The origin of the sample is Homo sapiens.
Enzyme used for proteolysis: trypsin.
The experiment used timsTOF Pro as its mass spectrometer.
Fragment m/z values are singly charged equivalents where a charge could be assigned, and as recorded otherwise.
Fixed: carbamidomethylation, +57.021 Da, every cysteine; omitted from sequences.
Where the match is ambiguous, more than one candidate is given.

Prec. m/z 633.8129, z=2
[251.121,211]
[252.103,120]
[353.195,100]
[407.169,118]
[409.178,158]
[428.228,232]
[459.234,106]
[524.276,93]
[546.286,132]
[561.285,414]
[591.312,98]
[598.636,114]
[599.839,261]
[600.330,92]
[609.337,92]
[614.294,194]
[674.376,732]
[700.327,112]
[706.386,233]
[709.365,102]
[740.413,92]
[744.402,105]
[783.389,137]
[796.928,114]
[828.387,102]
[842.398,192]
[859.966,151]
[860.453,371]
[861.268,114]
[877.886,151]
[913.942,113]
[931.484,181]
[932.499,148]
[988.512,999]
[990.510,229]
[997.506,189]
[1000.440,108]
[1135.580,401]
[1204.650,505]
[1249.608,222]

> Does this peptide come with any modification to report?
No modification to report.

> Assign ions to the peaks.
251.121 = a2+ | 407.169 = b4+ | 428.228 = GAWL internal | 561.285 = y5+ | 674.376 = y6+ | 860.453 = y7+ | 931.484 = y8+ | 988.512 = y9+ | 1135.580 = y10+

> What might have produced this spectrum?
1. MFGAWLGELDK, 0.99

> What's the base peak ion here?
The peak at m/z 988.512 belongs to y9+, i.e. the last 9 residues (GAWLGELDK), charge 1+.

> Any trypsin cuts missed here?
It has none.

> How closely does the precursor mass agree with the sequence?
Calculated m/z 633.8130 implies an error of -0.2 ppm.